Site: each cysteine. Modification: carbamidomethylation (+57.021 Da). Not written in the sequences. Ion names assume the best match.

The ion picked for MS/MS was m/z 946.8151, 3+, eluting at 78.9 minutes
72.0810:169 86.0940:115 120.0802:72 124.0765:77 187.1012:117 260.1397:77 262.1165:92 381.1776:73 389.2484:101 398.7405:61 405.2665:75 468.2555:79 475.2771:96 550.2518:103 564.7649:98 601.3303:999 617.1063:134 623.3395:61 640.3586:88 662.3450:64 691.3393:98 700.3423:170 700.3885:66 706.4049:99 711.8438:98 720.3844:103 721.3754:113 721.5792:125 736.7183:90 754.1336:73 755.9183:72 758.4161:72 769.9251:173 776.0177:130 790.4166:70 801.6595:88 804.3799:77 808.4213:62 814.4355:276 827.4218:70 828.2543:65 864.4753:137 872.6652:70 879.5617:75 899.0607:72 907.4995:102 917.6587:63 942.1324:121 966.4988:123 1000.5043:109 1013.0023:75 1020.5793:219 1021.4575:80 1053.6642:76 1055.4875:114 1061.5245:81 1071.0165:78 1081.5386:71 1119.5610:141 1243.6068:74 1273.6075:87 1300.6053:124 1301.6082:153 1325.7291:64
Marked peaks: 389.25 [y3+] | 601.33 [y5+] | 700.39 [y6+] | 814.44 [y8+] | 1000.50 [y10+] | 1243.61 [y12+] | 1300.61 [y13+] | 700.34 [y14++] | 808.42 [b8+] | 907.50 [b9+] | 1020.58 [b10+] | 1325.73 [b13+] | 720.38 [b14++] | 769.93 [b15++] | 1013.00 [b20++] | 1119.56 [b23++] | 691.34 [b7-H2O+] | 790.42 [b8-H2O+] | 1061.52 [b22-NH3++] | 1273.61 [b26-NH3++] | 262.12 [internal-FN] | 72.08 [immonium V] | 86.09 [immonium L/I] | 120.08 [immonium F] | 1301.61 [y13+ M+1]
Top candidate: VGQISHSVVLGTFNVGDQGEGGVPDLTR
Chance of being right: 90%
Mods: none
Elemental formula: C122H196N36O42
Calculated mass: 2837.4308 Da
Error: -2.6 ppm
Cleavages seen: 12 of 27
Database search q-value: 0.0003
Stretches of unproven order: V1-V8, G11-F13, D17-Q18, G19-E20, P24-D25, L26-R28

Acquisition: The sample originates from Morus alba. Experimental condition: material: suspension culture cells; extract: total protein, phenol extraction, tryptic digest. Proteins were cut into peptides with trypsin. Note that the data were acquired on 6550 iFunnel Q-TOF LC/MS with CID fragmentation.